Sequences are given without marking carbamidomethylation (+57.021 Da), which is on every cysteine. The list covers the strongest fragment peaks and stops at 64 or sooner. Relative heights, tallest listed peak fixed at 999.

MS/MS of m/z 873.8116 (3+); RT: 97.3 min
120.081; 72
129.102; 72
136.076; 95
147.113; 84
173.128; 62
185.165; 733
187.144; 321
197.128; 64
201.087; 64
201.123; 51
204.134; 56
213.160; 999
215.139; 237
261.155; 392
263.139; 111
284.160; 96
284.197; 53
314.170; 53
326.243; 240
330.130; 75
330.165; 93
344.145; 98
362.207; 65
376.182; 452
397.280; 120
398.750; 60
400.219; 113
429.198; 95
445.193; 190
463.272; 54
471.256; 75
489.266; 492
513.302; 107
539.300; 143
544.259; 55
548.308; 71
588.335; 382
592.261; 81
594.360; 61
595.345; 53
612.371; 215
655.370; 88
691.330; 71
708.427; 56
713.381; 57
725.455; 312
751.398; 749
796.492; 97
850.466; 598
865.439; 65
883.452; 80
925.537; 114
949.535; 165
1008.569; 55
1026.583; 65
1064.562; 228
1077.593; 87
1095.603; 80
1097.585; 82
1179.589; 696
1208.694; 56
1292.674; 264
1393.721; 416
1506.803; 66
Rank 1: IVIATNIAETSITIDDVVYVIDGGK
Est. probability: 99%
Molecular formula: C117H195N27O40
Calculated monoisotopic mass: 2618.4055 Da
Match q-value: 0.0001
Species: Mus musculus
Observed mass: 2618.413 Da
Order not fixed by the main ion series: I1-V2, T5-N6
Identified fragments:
m/z 147.11: y1
m/z 204.13: y2
m/z 261.16: y3
m/z 376.18: y4
m/z 489.27: y5
m/z 588.34: y6
m/z 751.40: y7
m/z 850.47: y8
m/z 949.54: y9
m/z 1064.56: y10
m/z 1179.59: y11
m/z 1292.67: y12
m/z 1393.72: y13
m/z 1506.80: y14
m/z 213.16: b2
m/z 326.24: b3
m/z 397.28: b4
m/z 612.37: b6
m/z 725.46: b7
m/z 796.49: b8
m/z 925.54: b9
m/z 1026.58: b10
m/z 129.10: y1-H2O
m/z 471.26: y5-H2O
m/z 594.36: b6-H2O
m/z 595.35: b6-NH3
m/z 708.43: b7-NH3
m/z 1008.57: b10-H2O
m/z 1095.60: b11-H2O
m/z 1208.69: b12-H2O
m/z 185.17: a2
m/z 173.13: int SI-CO
m/z 187.14: int IT-CO
m/z 197.13: int IT-H2O
m/z 201.09: int AE
m/z 201.12: int SI
m/z 215.14: int IT
m/z 263.14: int VY
m/z 284.20: int VIA
m/z 314.17: int IAE
m/z 330.13: int DDV
m/z 330.17: int TID
m/z 344.15: int IDD
m/z 362.21: int VVY
m/z 400.22: int IATN
m/z 429.20: int DDVV
m/z 445.19: int TIDD
m/z 136.08: immonium Y

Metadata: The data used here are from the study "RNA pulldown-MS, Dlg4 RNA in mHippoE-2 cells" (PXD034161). Derived from Mus musculus. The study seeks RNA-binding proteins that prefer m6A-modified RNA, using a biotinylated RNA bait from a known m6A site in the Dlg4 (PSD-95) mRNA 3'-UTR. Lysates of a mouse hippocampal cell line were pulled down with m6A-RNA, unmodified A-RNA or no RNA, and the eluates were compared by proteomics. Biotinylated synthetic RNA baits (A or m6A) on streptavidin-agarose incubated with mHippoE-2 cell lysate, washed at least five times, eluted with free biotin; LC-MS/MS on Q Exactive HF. Sample conditions: strain: mHippoE-2; material: hippocampal cell line lysate; extract: RNA pulldown, streptavidin-agarose, biotin elution. Protease for the digest: trypsin. Which instrument? Q Exactive HF.